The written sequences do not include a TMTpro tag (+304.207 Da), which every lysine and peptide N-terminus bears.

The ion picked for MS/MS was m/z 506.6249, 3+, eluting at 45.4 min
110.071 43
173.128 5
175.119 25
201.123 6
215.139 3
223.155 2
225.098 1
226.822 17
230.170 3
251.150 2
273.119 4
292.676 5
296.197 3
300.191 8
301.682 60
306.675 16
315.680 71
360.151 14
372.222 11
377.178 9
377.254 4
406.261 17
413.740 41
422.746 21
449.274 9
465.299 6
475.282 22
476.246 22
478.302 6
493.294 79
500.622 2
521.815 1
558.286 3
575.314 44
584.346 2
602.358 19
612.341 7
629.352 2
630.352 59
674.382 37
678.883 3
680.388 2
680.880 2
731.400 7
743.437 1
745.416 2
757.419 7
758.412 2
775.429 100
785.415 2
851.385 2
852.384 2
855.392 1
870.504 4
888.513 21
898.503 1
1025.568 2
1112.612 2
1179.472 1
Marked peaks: 175.12 [y(1) +R]; 377.18 [y(3) +SD]; 476.25 [y(4) +V]; 575.31 [y(5) +V]; 674.38 [y(6) +V]; 775.43 [y(7) +T]; 888.51 [y(8) +I]; 1025.57 [y(9) +H]; 1112.61 [y(10) +S]; 406.26 [b(1) +T]; 493.29 [b(2) +S]; 630.35 [b(3) +H]; 315.68 [b(3)²⁺]; 743.44 [b(4) +I]; 372.22 [b(4)²⁺]; 422.75 [b(5)²⁺ +T]; 521.82 [b(7)²⁺ +VV]; 273.12 [y(2)-NH3]; 360.15 [y(3)-NH3]; 558.29 [y(5)-NH3]; 757.42 [y(7)-H2O]; 870.50 [y(8)-H2O]; 475.28 [b(2)-H2O]; 612.34 [b(3)-H2O]; 306.68 [b(3)-H2O²⁺]; 413.74 [b(5)-H2O²⁺]; 465.30 [a(2)]; 602.36 [a(3)]; 500.62 [precursor-H2O³⁺]; 173.13 [internal TV-CO]; 201.12 [internal TV]; 215.14 [internal IT]; 223.16 [internal HI-CO]; 225.10 [internal SH]; 251.15 [internal HI]; 300.19 [internal TVV]; 110.07 [immonium H]
Proposed peptide: TSHITVVVSDR, 0.99
Modified residues: only the fixed ones
Formula: C59[13C]7H113N17[15N]2O21
Precursor mass error: -0.3 ppm
Intensity explained: 84%
Bond coverage: 9 of 10
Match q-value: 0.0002
Stretches of unproven order: S9-D10

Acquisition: The sample was digested using trypsin. The instrument used was Orbitrap Fusion Lumos.